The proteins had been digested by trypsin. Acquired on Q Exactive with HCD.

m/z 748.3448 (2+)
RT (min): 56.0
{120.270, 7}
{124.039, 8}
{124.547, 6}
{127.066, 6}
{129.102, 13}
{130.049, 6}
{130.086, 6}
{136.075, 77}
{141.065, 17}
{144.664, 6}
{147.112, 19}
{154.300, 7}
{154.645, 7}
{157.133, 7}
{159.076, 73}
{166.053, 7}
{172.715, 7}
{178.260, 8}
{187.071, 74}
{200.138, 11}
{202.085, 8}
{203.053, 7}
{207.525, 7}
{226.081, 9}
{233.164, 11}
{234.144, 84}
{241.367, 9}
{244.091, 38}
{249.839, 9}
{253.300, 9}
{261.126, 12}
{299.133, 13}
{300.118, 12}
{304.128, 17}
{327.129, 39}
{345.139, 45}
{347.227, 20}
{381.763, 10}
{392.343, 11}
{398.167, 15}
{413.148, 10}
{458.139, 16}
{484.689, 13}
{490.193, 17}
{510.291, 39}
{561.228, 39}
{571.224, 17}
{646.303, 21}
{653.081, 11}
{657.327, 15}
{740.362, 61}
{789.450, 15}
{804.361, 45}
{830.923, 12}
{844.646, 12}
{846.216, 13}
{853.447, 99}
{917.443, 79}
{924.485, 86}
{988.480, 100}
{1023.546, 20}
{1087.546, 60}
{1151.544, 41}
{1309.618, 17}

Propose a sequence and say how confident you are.
GEGTYALM[Oxidation]M[Oxidation]YISK (confidence 99%)

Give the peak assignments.
y1 147.112, y2 234.144, y3 347.227, y4 510.291, y5 657.327, y6 804.361, y7 917.443, y8 988.480, y9 1151.544, y11 1309.618, b2 187.071, b3 244.091, b4 345.139, y1-H2O 129.102, y1-NH3 130.086, y6-CH4SO 740.362, y7-CH4SO 853.447, y8-CH4SO 924.485, y9-CH4SO 1087.546, y11-H2O²⁺ 646.303, b3-H2O 226.081, b4-H2O 327.129, b5-H2O 490.193, b6-H2O 561.228, a2 159.076, int. LM[Oxidation] 261.126, int. M[Oxidation]M[Oxidation]Y 458.139, int. LM[Oxidation]M[Oxidation]Y 571.224, imm. Y 136.075